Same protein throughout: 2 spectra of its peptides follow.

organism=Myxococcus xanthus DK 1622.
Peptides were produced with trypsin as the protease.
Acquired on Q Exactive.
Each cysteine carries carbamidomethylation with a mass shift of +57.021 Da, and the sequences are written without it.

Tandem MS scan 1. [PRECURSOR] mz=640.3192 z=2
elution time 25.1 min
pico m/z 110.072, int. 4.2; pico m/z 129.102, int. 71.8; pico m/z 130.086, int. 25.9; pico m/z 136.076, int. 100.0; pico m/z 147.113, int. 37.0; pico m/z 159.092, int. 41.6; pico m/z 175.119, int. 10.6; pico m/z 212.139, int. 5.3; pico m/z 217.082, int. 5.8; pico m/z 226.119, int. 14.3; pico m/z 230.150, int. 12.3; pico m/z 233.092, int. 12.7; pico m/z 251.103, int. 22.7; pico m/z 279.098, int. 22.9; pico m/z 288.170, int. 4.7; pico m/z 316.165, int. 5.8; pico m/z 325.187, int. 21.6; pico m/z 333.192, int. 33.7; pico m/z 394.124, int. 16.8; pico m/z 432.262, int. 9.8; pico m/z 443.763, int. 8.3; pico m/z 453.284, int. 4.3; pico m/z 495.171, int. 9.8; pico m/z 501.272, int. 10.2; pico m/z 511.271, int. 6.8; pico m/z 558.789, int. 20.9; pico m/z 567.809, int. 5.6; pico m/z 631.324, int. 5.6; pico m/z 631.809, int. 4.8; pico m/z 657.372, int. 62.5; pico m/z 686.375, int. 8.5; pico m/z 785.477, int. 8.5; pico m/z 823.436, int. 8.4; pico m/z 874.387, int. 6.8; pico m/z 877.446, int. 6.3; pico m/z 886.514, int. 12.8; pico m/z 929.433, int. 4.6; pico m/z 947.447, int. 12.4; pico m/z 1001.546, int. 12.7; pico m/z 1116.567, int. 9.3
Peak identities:
y1	147.113
y2	333.192
y3	432.262
y5	657.372
y7	886.514
y7(2+)	443.763
y8	1001.546
y8(2+)	501.272
y9	1116.567
y9(2+)	558.789
b2	279.098
b3	394.124
b4	495.171
b8	947.447
y1-H2O	129.102
y1-NH3	130.086
y2-NH3	316.165
b8-H2O	929.433
a2	251.103
prec-NH3(2+)	631.809
int TK-H2O	212.139
int DT	217.082
int PQ	226.119
int TK	230.150
int PQV	325.187
int KPQV	453.284
immonium Y	136.076
immonium W	159.092
Hits:
1) YDDTKPQVWK	confident

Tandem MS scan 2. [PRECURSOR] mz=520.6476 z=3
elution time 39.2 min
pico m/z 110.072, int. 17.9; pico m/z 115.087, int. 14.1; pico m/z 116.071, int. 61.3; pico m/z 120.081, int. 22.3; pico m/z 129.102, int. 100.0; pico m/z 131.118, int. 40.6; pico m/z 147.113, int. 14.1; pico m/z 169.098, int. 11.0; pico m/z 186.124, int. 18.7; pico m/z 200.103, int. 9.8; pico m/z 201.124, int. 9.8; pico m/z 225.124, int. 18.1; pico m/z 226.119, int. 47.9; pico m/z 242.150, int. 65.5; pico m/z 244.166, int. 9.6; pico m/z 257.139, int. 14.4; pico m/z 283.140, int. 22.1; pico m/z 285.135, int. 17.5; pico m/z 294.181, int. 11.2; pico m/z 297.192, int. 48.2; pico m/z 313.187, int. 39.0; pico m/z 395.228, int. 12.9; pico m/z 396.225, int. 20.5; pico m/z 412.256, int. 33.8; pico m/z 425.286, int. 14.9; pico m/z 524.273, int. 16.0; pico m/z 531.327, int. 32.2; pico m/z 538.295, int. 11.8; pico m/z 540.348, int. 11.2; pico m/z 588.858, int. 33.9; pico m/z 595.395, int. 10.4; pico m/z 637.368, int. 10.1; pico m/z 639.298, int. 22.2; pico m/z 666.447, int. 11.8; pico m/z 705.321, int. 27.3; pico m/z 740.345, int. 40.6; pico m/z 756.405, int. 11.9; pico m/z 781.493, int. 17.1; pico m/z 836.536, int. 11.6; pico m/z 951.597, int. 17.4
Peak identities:
y1	116.071
y2	244.166
y4	412.256
y5	540.348
y8	781.493
y10	951.597
y12(2+)	588.858
b2	242.150
b3	313.187
y3-H2O	297.192
y4-NH3	395.228
b2-NH3	225.124
int PQG	283.140
int PQGL	396.225
int KPAK	425.286
int PQGLAA	538.295
Hits:
1) IQAAPQGLAAVKPAKP	confident

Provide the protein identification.
Peptidase, M14 family (MXAN_0964, Q1DDP8).

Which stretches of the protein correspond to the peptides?
YDDTKPQVWK (373-382), IQAAPQGLAAVKPAKP (576-591).

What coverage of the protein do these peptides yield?
Sequence coverage: 26/591 residues, 4%.